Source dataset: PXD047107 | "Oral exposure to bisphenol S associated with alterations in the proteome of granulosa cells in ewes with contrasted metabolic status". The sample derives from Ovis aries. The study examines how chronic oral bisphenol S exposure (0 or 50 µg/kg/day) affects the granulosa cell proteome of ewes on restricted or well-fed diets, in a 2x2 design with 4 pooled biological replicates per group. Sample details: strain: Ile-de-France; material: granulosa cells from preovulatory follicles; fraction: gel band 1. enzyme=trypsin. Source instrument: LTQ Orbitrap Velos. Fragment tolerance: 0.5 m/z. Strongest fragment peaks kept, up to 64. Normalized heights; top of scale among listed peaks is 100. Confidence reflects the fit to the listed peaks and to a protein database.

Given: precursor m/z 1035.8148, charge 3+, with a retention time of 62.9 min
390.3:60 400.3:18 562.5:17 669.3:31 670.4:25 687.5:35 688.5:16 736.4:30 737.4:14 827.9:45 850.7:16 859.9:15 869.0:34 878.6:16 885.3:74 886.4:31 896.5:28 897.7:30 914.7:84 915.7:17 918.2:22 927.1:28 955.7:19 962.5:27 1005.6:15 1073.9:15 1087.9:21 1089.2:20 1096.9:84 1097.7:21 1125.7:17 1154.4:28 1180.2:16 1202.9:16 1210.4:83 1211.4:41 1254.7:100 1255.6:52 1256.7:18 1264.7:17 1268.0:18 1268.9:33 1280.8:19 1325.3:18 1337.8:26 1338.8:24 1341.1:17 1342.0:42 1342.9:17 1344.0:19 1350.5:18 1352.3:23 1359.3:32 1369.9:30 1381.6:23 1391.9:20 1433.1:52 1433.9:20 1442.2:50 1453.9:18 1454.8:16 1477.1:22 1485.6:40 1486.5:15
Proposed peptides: {"HSTVFDNLPNPDDRKDYELLC[Propionamide]GDNTR": "fairly confident"}
Modified residues: propionamide on C21; Molecular formula: C131H201N39O47S; Calculated monoisotopic mass: 3104.4258 Da; Precursor error: -1.0 ppm; Intensity explained: 49%; Order not fixed by the main ion series: H1-V4, N7-L8, P9-N10, P11-D12, R14-K15, Y17-E18, G22-D23, N24-R26
Peak assignments: y3 +NTR = 390.3 | y5 +GD = 562.5 | y6 +C[Propionamide] = 736.4 | y8 +LL = 962.5 | y10 +YE = 1254.7 | y11 +D = 1369.9 | y13^2 +RK = 827.9 | y14^2 +D = 885.3 | y18^2 = 1096.9 | y20^2 +NL = 1210.4 | y21^2 +D = 1268.0 | y22^2 +F = 1341.1 | b6 = 687.5 | b8 +NL = 914.7 | b10 +PN = 1125.7 | b12 +PD = 1337.8 | b15^2 +DRK = 869.0 | b8-H2O = 896.5 | b6+i = 688.5 | y6+i = 737.4 | b8+i = 915.7 | y10+i = 1255.6 | b12+i = 1338.8